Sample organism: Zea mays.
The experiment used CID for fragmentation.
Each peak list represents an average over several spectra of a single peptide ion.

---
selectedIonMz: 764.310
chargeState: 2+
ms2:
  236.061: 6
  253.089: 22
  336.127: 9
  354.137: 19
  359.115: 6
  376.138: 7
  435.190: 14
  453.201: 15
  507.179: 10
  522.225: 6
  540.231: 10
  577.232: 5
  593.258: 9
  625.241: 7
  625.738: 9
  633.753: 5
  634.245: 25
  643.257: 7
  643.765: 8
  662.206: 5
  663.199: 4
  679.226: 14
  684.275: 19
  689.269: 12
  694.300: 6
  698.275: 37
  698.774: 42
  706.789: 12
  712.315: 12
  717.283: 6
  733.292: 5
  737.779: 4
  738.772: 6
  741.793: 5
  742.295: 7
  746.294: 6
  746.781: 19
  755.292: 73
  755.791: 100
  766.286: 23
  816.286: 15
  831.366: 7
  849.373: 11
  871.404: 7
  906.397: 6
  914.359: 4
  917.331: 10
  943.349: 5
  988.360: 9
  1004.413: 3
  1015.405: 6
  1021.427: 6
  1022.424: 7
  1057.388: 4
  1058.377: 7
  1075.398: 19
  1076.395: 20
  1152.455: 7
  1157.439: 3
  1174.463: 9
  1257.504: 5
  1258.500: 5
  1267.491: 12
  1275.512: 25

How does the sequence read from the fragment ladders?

Precursor record: m/z 764.310 | charge 2+ | neutral mass 1526.605 Da.

With water plus a proton (19.018) as the starting point, the y ladder from the C-terminus reads:
y? 376.138: +357.120 = an unresolved gap
y? 507.179: +131.041 = M
y? 679.226: +172.047 = possibly D + G
y? 816.286: +137.060 = H
y? 917.331: +101.045 = T
y? 988.360: +71.029 = A
y? 1075.398: +87.038 = S
y? 1174.463: +99.065 = V
y? 1275.512: +101.049 = T
MH+ exceeds the last y ion by 252.10, corresponding to possibly D + H

Reading from the N-terminal end, the b series starts at a proton (1.007):
b2 253.089: +252.082 = possibly D + H
b3 354.137: +101.048 = T
b4 453.201: +99.064 = V
b5 540.231: +87.030 = S
b7 712.315: +172.084 = possibly A + T
b8 849.373: +137.058 = H
b9 906.397: +57.024 = G
b10 1021.427: +115.030 = D
b11 1152.455: +131.028 = M
b12 1267.491: +115.036 = D
Taking water and the last b ion from MH+ leaves 242.11 = possibly E + L/I, or N + Q

These singly charged ions give only part of the sequence: [252.082 Da]TVSATHGDMD[242.11 Da].

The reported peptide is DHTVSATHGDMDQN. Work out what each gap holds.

Gap 252.082 -> DH (252.086)
Gap 242.11 -> QN (242.102)
Peptide mass: 1526.606 Da (calculated).

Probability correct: 0.99
Explained peaks:
m/z 755.791: precursor-NH3^2
m/z 755.292: precursor-H2O^2
m/z 698.774: b13^2 iso1
m/z 698.275: b13^2
m/z 1275.512: y12
m/z 634.245: b12^2
m/z 253.089: b2
m/z 1076.395: y10 iso1
m/z 354.137: b3
m/z 1075.398: y10
m/z 453.201: b4
m/z 816.286: y7
m/z 679.226: y6
m/z 435.190: b4-H2O
m/z 689.269: b13-H2O^2
m/z 1267.491: b12
m/z 706.789: y13^2
m/z 712.315: b7
m/z 849.373: b8
m/z 540.231: b5
m/z 507.179: y4
m/z 917.331: y8
m/z 336.127: b3-H2O
m/z 1174.463: y11
m/z 988.360: y9
m/z 625.738: b12-H2O^2 iso1
m/z 593.258: b6-H2O
m/z 1022.424: b10 iso1
m/z 831.366: b8-H2O
m/z 625.241: b12-H2O^2
m/z 1152.455: b11
m/z 376.138: y3
m/z 1058.377: y10-NH3
m/z 906.397: b9
m/z 694.300: b7-H2O
m/z 1021.427: b10
m/z 522.225: b5-H2O
m/z 359.115: y3-NH3
m/z 662.206: y6-NH3
m/z 1258.500: y12-NH3
m/z 1257.504: y12-H2O
m/z 663.199: y6-NH3 iso1
m/z 1057.388: y10-H2O
m/z 1157.439: y11-NH3